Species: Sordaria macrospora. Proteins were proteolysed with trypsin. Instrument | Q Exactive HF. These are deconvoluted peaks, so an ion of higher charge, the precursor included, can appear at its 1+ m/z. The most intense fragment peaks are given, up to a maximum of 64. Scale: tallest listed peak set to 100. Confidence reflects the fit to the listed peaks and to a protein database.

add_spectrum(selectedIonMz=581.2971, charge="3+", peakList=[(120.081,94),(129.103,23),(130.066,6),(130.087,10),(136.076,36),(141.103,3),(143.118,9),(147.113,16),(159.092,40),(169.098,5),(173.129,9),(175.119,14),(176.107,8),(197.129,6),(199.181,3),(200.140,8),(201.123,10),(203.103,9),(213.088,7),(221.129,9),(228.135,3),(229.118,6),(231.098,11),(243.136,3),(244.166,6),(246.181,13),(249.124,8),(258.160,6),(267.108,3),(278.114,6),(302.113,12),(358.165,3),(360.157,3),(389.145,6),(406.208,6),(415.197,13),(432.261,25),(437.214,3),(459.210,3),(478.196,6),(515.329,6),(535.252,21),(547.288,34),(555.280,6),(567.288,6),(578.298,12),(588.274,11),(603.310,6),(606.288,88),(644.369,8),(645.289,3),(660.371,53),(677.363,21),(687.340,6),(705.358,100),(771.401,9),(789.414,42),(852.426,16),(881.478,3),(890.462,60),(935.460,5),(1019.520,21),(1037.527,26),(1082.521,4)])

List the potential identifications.
KGGYEAVFTEIDWVK
Conf.: almost certain
Lower-ranked matches: none

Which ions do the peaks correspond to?
- 120.08: imm(F)
- 129.10: y_1-H2O
- 130.09: y_1-NH3
- 136.08: imm(Y)
- 147.11: y_1
- 159.09: imm(W)
- 169.10: b_2-NH3
- 201.12: internal ID-CO
- 203.10: internal TE-CO
- 213.09: internal TE-H2O
- 221.13: internal FT-CO
- 229.12: internal ID
- 231.10: internal TE
- 243.14: internal EI
- 246.18: y_2
- 249.12: internal FT
- 278.11: internal GGY
- 302.11: internal DW
- 406.21: b_4
- 415.20: internal IDW
- 432.26: y_3
- 459.21: internal TEID
- 535.25: b_5
- 547.29: y_4
- 578.30: a_6
- 588.27: b_6-H2O
- 606.29: b_6
- 660.37: y_5
- 677.36: a_7
- 687.34: b_7-H2O
- 705.36: b_7
- 771.40: y_6-H2O
- 789.41: y_6
- 852.43: b_8
- 890.46: y_7
- 935.46: b_9-H2O
- 1019.52: y_8-H2O
- 1037.53: y_8
- 1082.52: b_10

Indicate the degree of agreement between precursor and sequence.
The error is -1.6 ppm relative to the theoretical m/z of 581.2980.

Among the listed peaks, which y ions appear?
y1, y2, y3, y4, y5, y6, y7 and y8.

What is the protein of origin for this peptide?
Aldehyde dehydrogenase (SMACR_06187, A0A8S8ZXX4), residues 75 to 89.

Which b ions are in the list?
b4, b5, b6, b7, b8 and b10.